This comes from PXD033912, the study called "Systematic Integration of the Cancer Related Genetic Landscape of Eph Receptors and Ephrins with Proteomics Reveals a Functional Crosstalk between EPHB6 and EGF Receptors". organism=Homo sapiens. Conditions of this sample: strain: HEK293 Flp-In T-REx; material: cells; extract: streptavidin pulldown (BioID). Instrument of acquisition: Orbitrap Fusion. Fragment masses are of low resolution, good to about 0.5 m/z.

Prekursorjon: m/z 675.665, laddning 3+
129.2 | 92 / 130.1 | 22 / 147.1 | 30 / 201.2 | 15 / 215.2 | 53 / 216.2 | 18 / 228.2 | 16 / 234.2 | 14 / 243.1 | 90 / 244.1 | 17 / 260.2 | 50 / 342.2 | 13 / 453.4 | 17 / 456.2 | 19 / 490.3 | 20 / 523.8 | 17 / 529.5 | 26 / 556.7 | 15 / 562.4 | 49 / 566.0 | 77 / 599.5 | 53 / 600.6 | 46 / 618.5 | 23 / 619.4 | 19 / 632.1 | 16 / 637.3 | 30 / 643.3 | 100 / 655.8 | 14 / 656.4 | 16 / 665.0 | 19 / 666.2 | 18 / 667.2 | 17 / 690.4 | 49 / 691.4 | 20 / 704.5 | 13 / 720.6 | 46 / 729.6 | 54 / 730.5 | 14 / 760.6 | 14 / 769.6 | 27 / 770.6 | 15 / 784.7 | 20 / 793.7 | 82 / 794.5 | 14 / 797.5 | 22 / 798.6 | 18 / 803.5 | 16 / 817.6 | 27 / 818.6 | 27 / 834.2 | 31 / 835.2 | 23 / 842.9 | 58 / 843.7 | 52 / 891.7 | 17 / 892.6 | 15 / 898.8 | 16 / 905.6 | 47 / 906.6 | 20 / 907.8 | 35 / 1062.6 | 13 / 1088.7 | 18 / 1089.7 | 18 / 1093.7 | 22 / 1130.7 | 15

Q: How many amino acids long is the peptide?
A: Residues: 17.

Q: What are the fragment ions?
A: 147.1 -> y1 | 260.2 -> y2 | 490.3 -> y4 | 690.4 -> y6 | 905.6 -> y8 | 1130.7 -> y10 | 566.0 -> y10 2+ | 243.1 -> b2 | 342.2 -> b3 | 599.5 -> b5 | 129.2 -> y1-H2O | 665.0 -> y12-H3PO4 2+ | 729.6 -> y13-H3PO4 2+ | 793.7 -> y14-H3PO4 2+ | 907.8 -> y16-H3PO4 2+ | 797.5 -> b7-H3PO4 | 215.2 -> a2 | 453.4 -> y8 2+ or b4-NH3 | 842.9 -> y14 2+ or y15-H3PO4 2+ | 643.3 -> precursor-H3PO4 3+ | 691.4 -> y6 M+1 | 906.6 -> y8 M+1

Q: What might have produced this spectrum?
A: IEVKEES[+79.9663]PQSKAETELK, confident

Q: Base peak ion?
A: The ion observed at m/z 643.3 is precursor-H3PO4 3+. It represents the whole peptide after loss of phosphoric acid.

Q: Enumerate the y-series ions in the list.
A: y1, y2, y4, y6, y8 and y10.

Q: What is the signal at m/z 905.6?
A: m/z 905.6: y8, the last 8 residues (SKAETELK), charge 1+.